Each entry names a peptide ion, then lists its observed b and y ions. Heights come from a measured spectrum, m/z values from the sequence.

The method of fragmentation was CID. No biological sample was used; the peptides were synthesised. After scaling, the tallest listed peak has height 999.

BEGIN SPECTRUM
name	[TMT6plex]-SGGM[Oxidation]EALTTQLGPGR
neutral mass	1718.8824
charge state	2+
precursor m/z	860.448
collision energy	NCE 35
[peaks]
1013.574 : 999 "y10"
728.405 : 530 "y7"
942.537 : 457 "y9"
778.360 : 433 "b6"
386.215 : 409 "y4"
707.323 : 397 "b5"
1334.682 : 349 "b11"
891.444 : 325 "b7"
499.299 : 301 "y5"
627.357 : 277 "y6"
1142.616 : 277 "y11"
992.492 : 253 "b8"
1221.598 : 241 "b10"
1403.695 : 205 "y14"
1391.704 : 193 "b12"
317.202 : 156 "b1"
431.245 : 144 "b3"
329.193 : 132 "y3"
578.281 : 132 "b4"
374.224 : 108 "b2"
1093.540 : 96 "b9"
1545.778 : 96 "b14"
1346.673 : 72 "y13"
1289.652 : 48 "y12"
571.812 : 24 "y11++"
645.330 : 24 "y12++"
673.840 : 24 "y13++"
702.351 : 24 "y14++"
364.706 : 12 "y7++"
507.291 : 12 "y10++"
END SPECTRUM

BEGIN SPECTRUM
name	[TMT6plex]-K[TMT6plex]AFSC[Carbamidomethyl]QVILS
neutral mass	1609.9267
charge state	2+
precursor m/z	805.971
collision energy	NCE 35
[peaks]
640.365 : 999 "b7++"
696.907 : 979 "b8++"
753.449 : 649 "b9++"
590.831 : 230 "b6++"
1279.723 : 30 "b7"
587.428 : 20 "b1"
658.465 : 10 "b2"
892.566 : 10 "b4"
1180.655 : 10 "b6"
END SPECTRUM

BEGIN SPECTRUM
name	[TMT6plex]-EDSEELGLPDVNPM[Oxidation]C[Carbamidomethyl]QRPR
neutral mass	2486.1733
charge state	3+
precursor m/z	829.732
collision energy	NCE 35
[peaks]
587.284 : 999 "y9++"
1314.626 : 526 "b10"
1102.547 : 421 "b8"
989.462 : 315 "b7"
1007.478 : 315 "y17++"
474.240 : 263 "b2"
556.331 : 263 "y4"
690.314 : 158 "b4"
693.324 : 158 "y11++"
778.377 : 158 "y13++"
819.357 : 158 "b5"
932.441 : 158 "b6"
480.729 : 105 "y7++"
716.362 : 105 "y5"
899.440 : 105 "y15++"
1157.038 : 105 "b18++"
272.172 : 53 "y2"
359.213 : 53 "b1"
644.798 : 53 "y10++"
749.866 : 53 "y12++"
1064.991 : 53 "y18++"
1074.493 : 53 "y8"
1527.738 : 53 "b12"
END SPECTRUM

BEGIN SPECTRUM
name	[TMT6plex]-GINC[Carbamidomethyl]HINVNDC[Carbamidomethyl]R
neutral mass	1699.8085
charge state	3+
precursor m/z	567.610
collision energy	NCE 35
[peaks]
335.150 : 999 "y2"
777.331 : 705 "y6"
674.349 : 333 "b4"
519.771 : 313 "b7++"
890.415 : 235 "y7"
663.288 : 157 "y5"
811.408 : 157 "b5"
514.319 : 137 "b3"
406.208 : 59 "b5++"
626.327 : 59 "b9++"
924.492 : 59 "b6"
683.840 : 39 "b10++"
400.276 : 20 "b2"
445.711 : 20 "y7++"
450.177 : 20 "y3"
763.856 : 20 "b11++"
END SPECTRUM

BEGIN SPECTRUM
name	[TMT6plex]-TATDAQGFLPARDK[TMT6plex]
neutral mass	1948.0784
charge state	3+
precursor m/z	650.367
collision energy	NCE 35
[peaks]
618.330 : 999 "b4"
666.385 : 959 "y10++"
787.412 : 559 "b13++"
376.276 : 490 "y1"
809.941 : 370 "y13++"
815.494 : 310 "y5"
774.423 : 260 "y12++"
630.867 : 220 "y9++"
874.447 : 220 "b7"
491.303 : 160 "y2"
408.250 : 140 "y5++"
1134.599 : 130 "b9"
566.837 : 120 "y8++"
689.367 : 110 "b5"
817.425 : 110 "b6"
1021.515 : 110 "b8"
331.218 : 100 "b1"
538.327 : 90 "y7++"
723.899 : 90 "y11++"
402.255 : 70 "b2"
503.303 : 60 "b3"
729.899 : 60 "b12++"
359.724 : 50 "y4++"
464.793 : 50 "y6++"
928.578 : 50 "y6"
718.441 : 40 "y4"
1132.668 : 40 "y8"
1075.646 : 20 "y7"
188.642 : 10 "y1++"
324.206 : 10 "y3++"
END SPECTRUM

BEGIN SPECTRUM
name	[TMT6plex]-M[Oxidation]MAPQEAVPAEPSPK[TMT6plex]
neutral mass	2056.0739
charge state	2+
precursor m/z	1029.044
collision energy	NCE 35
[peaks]
954.546 : 999 "y7"
1103.543 : 779 "b8"
657.413 : 509 "y4"
1400.675 : 280 "b11"
1478.805 : 230 "y12"
473.328 : 220 "y2"
579.283 : 110 "b3"
1004.474 : 110 "b7"
1053.614 : 100 "y8"
1124.651 : 100 "y9"
857.493 : 90 "y6"
933.437 : 80 "b6"
376.276 : 50 "y1"
786.456 : 50 "y5"
508.246 : 40 "b2"
739.906 : 40 "y12++"
804.395 : 40 "b5"
1253.694 : 40 "y10"
1549.842 : 40 "y13"
1584.760 : 40 "b13"
377.206 : 30 "b1"
560.361 : 30 "y3"
1271.633 : 30 "b10"
1200.595 : 20 "b9"
1680.883 : 20 "y14"
1681.813 : 20 "b14"
END SPECTRUM

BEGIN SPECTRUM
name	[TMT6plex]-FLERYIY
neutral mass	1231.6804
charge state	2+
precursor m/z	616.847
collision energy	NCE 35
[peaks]
469.768 : 999 "b5++"
526.311 : 939 "b6++"
388.237 : 539 "b4++"
938.530 : 360 "b5"
775.466 : 130 "b4"
1051.614 : 130 "b6"
377.239 : 40 "b1"
856.456 : 40 "y6"
295.165 : 30 "y2"
182.081 : 20 "y1"
END SPECTRUM

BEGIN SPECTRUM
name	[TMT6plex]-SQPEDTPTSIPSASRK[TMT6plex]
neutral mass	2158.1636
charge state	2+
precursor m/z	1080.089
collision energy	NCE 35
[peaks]
1373.795 : 999 "y11"
786.383 : 909 "b5"
874.531 : 400 "y6"
1714.917 : 230 "y14"
1272.747 : 200 "y10"
887.431 : 150 "b6"
445.261 : 140 "b2"
857.962 : 140 "y14++"
687.401 : 130 "y11++"
1285.647 : 120 "b10"
892.455 : 80 "b15++"
671.356 : 70 "b4"
1488.822 : 70 "y12"
987.615 : 60 "y7"
376.276 : 50 "y1"
1172.563 : 50 "b9"
1783.902 : 50 "b15"
984.484 : 40 "b7"
619.409 : 30 "y3"
744.915 : 30 "y12++"
921.992 : 30 "y15++"
1540.769 : 30 "b13"
532.377 : 20 "y2"
690.446 : 20 "y4"
777.478 : 20 "y5"
1175.695 : 20 "y9"
317.202 : 10 "b1"
636.877 : 10 "y10++"
END SPECTRUM